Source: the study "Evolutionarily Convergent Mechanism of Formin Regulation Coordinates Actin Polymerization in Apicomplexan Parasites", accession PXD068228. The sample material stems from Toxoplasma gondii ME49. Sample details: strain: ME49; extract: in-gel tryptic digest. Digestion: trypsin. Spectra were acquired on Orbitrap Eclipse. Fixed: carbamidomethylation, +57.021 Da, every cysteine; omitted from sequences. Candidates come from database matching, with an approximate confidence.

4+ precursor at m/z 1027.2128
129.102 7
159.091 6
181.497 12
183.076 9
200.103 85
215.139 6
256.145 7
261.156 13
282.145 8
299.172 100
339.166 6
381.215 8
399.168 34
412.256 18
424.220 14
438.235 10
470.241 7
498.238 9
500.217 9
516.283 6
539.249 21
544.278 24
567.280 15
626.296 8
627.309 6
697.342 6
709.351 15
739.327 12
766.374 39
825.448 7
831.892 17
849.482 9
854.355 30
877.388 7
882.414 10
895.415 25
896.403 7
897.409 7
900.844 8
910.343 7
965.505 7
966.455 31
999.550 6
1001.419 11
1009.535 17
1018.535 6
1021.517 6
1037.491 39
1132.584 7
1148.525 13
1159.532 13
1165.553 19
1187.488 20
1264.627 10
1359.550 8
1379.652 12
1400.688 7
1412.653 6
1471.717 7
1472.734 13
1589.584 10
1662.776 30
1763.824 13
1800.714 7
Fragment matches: y1-H2O at 129.102, immonium W at 159.091, b2-NH3 at 183.076, b2 at 200.103, int TI at 215.139, y2 at 261.156, b3-NH3 at 282.145, b3 at 299.172, int PPSG at 339.166, int PWD at 399.168, b4 at 412.256, y3 at 424.220, int PPSGV at 438.235, int PWDV at 498.238, int TPWD at 500.217, y4 at 539.249, int PPSGVE at 567.280, int PWDVQ at 626.296, y6 at 709.351, y7 at 766.374, y15++ at 831.892, b9 at 849.482, y16++ at 882.414, y8 at 895.415, y9 at 966.455, y10 at 1037.491, y11-NH3 at 1148.525, y21-H2O++ at 1159.532, y11 at 1165.553, y12 at 1264.627, y13 at 1379.652, y15 at 1662.776, y16 at 1763.824
Likeliest peptide: AQVLPPSGVEGDDFGEGDDDQTITPWDVQAAEGGIDYNK, probability 90%
PTMs: none
Molecular formula: C177H261N45O68
Calculated mass: 4104.8349 Da
Mass error: -3.1 ppm
Matched intensity: 69%
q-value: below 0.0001
Measured neutral mass: 4104.822 Da